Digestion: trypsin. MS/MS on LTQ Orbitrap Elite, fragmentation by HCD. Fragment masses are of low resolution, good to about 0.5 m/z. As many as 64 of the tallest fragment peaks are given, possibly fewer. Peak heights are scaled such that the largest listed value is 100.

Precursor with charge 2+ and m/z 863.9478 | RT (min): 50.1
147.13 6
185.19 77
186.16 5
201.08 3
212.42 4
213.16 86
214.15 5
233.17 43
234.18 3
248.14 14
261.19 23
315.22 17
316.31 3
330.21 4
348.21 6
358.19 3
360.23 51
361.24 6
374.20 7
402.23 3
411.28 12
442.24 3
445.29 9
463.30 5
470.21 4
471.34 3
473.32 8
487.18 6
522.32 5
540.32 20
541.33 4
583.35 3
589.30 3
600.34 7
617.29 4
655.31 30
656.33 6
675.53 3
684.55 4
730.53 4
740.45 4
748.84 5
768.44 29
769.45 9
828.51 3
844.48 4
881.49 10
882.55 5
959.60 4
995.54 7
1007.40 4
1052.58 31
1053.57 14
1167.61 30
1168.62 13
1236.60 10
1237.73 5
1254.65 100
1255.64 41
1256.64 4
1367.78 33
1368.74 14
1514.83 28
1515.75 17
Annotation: 147.13 y(1)+ +K, 248.14 y(2)+ +T, 411.28 y(3)+ +Y, 540.32 y(4)+ +E, 655.31 y(5)+ +D, 768.44 y(6)+ +I, 881.49 y(7)+ +I, 995.54 y(8)+ +N, 1052.58 y(9)+ +G, 1167.61 y(10)+ +D, 1254.65 y(11)+ +S, 1367.78 y(12)+ +L, 684.55 y(12)++, 1514.83 y(13)+ +F, 213.16 b(2)+ +VI, 360.23 b(3)+ +F, 473.32 b(4)+ +L, 959.60 b(9)+, 522.32 y(4)-H2O+, 1236.60 y(11)-H2O+, 828.51 b(8)-H2O+, 185.19 a(2)+, 445.29 a(4)+, 361.24 b(3)+ 13C, 541.33 y(4)+ 13C, 656.33 y(5)+ 13C, 769.45 y(6)+ 13C, 882.55 y(7)+ 13C, 1053.57 y(9)+ 13C, 1168.62 y(10)+ 13C, 1237.73 y(11)-H2O+ 13C, 1255.64 y(11)+ 13C, 1368.74 y(12)+ 13C, 1515.75 y(13)+ 13C
First choice: VIFLSDGNIIDEYTK (99%)
Mods: none | Elemental formula: C79H123N17O26 | Monoisotopic mass: 1725.8825 Da | Precursor mass error: -0.9 ppm | Intensity explained: 79% | From protein: ABC transporter related (Ccel_2703, B8I7E4) | Residues: 218-232 | Stretches of unproven order: V1-I2